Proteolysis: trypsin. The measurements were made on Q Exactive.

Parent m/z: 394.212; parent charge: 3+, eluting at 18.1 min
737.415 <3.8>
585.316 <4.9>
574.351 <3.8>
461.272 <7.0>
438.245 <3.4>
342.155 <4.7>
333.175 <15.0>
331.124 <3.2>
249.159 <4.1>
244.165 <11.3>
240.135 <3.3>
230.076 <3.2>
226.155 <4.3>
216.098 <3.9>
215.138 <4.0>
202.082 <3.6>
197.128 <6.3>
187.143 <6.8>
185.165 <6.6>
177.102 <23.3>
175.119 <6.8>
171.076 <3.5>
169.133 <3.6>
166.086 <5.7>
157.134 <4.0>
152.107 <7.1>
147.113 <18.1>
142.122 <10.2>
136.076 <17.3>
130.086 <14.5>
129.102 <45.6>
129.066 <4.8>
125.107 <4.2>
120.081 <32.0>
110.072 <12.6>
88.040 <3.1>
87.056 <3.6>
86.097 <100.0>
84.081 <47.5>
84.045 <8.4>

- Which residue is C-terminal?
  Lysine, written K.

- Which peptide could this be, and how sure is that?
  LTNDYIKGEK
Assignment confidence: confident
Lower-ranked matches: none

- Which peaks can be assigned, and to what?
  imm E-H2O (84.045), imm K-NH3 (84.081), imm L/I (86.097), imm N (87.056), imm D (88.040), y1-H2O (129.102), y1-NH3 (130.086), imm Y (136.076), y1 (147.113), a2 (187.143), b2-H2O (197.128), int ND-CO (202.082), b2 (215.138), int TN (216.098), int ND (230.076), int TND (331.124), y3 (333.175), y4 (461.272), y5 (574.351), y6 (737.415)

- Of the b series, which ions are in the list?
  b2.

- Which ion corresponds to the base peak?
  The ion imm L/I accounts for m/z 86.097: the immonium ion of leucine or isoleucine.